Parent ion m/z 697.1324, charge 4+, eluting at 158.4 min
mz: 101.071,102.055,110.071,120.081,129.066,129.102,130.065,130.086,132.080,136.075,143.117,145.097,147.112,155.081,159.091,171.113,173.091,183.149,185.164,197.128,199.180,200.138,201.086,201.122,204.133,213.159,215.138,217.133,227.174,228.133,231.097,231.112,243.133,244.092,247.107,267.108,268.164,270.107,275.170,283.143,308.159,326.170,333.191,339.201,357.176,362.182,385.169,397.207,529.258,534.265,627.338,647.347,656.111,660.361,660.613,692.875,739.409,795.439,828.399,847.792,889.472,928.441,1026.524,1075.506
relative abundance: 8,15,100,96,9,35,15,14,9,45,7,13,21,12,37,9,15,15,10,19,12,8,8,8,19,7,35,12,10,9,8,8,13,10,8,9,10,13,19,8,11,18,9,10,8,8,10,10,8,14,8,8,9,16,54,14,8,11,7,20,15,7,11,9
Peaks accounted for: 147.112 is y1 +K, 333.191 is y2 +W, 534.265 is y5 +GGS, 647.347 is y6 +L, 889.472 is y8 +EL, 1026.524 is y9 +H, 739.409 is y14 2+, 847.792 is y25 3+, 660.361 is y26 4+ +P, 129.102 is y1-H2O, 130.086 is y1-NH3, 217.133 is a2, 692.875 is p-NH3 4+, 228.133 is int LGG, 268.164 is int PIG, 339.201 is int GAPI, 385.169 is int PGTE, 102.055 is Imm-E, 110.071 is Imm-H, 120.081 is Imm-F, 159.091 is Imm-W
Possible peptides:
1. FPGTEVLLVSHGAPIGAIHELLGGSWK (prob. 0.90)
Calculated monoisotopic mass: 2784.4963 Da; Mass error: +1.5 ppm; Share of listed intensity explained: 46%; Cleavages seen: 9 of 26; From protein: Phosphoglycerate mutase family protein (Bm6322, A0A4E9FJB8); Protein positions: 154-180; Species: Brugia malayi

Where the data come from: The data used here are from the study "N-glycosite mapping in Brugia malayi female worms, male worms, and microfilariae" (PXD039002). Organism of origin: Brugia malayi. The protein sample was treated with trypsin for digestion. MS2 spectra: HCD, acquired on Q Exactive.